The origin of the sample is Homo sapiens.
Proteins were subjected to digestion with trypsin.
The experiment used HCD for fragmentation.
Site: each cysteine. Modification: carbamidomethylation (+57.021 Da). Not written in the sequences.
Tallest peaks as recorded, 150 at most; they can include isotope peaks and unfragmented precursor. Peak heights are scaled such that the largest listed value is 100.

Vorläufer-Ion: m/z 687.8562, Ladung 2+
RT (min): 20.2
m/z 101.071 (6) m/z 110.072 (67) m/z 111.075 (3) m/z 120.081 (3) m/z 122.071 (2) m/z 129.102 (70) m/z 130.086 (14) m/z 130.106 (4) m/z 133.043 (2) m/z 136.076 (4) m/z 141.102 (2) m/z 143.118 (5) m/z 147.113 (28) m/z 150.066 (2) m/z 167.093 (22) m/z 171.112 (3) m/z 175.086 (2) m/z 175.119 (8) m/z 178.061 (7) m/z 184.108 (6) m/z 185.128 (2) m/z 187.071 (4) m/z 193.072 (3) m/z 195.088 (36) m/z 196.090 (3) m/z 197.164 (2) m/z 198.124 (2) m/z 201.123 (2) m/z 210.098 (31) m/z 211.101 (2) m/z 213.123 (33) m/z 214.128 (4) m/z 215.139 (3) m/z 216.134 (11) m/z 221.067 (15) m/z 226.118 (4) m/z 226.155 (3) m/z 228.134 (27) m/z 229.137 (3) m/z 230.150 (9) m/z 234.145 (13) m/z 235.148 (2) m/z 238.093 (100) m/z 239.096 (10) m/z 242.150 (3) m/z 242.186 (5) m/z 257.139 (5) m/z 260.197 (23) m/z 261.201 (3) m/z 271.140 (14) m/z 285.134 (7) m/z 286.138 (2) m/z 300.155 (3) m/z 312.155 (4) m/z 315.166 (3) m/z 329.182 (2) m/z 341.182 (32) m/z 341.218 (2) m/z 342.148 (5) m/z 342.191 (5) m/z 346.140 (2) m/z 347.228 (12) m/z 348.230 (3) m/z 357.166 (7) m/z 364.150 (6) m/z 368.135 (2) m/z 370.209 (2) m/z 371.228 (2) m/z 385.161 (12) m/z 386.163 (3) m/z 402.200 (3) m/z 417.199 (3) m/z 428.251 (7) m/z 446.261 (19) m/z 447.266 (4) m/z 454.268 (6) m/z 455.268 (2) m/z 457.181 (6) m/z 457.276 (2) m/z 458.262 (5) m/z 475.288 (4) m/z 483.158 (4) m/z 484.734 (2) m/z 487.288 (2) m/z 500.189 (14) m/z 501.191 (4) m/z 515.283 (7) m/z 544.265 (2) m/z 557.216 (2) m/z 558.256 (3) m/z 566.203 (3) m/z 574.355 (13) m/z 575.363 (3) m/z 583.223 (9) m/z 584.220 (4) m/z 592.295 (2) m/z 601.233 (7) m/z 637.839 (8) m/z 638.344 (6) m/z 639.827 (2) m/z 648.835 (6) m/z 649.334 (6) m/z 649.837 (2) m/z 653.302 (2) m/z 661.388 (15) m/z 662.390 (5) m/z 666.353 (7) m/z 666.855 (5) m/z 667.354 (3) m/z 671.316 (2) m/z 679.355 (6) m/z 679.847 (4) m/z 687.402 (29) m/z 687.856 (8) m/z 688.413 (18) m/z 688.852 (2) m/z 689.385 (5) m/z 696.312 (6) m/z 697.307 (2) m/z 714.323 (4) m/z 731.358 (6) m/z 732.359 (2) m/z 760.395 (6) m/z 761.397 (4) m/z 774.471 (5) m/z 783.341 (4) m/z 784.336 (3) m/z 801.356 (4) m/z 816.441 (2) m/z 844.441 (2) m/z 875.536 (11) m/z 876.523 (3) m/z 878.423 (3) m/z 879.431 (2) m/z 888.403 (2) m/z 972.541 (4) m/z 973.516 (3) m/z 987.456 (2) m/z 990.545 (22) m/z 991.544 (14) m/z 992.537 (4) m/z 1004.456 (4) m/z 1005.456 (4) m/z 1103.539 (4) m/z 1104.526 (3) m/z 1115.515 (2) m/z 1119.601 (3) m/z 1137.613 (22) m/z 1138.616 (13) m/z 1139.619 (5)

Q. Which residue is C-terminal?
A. Lysine, written K.

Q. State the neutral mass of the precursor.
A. The m/z less the proton mass (1.00728), all multiplied by 2, is 1373.698 Da.

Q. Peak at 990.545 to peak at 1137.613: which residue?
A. The gap equals 147.068 and corresponds to phenylalanine (F), which has a residue mass of 147.068.

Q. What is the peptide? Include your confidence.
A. (carb)-GHFDTLSKGELK
Conf.: almost certain

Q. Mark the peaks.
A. immonium H (110.072), immonium H+i (111.075), immonium F (120.081), y1-H2O (129.102), y1-NH3 (130.086), y1-H2O+i (130.106), y1 (147.113), internal GE (187.071), internal SK-H2O (198.124), internal LS (201.123), a2 (210.098), a2+i (211.101), internal TL (215.139), internal SK (216.134), b2 (238.093), b2+i (239.096), y2-H2O (242.186), internal HF-CO (257.139), y2 (260.197), y2+i (261.201), internal HF (285.134), internal HF+i (286.138), internal GEL (300.155), internal KGE (315.166), internal FDT-H2O (346.140), a3 (357.166), internal FDT (364.150), y3-H2O (371.228), b3 (385.161), b3+i (386.163), internal SKGE (402.200), internal DTLS (417.199), y4-H2O (428.251), y4 (446.261), y4+i (447.266), b9-H2O²⁺ (484.734), b4 (500.189), b4+i (501.191), b10²⁺ (558.256), y5 (574.355), y5+i (575.363), b5-H2O (583.223), b5 (601.233), y11²⁺ (637.839), y11²⁺+i (638.344), y6 (661.388), y6+i (662.390), precursor²⁺ (687.856), b6-H2O (696.312), b6 (714.323), y7 (774.471), b7-H2O (783.341), b7 (801.356), y9-H2O (972.541), y9-NH3 (973.516), y9 (990.545), y9+i (991.544), b10 (1115.515), y10-H2O (1119.601), y10 (1137.613), y10+i (1138.616), y10+2i (1139.619)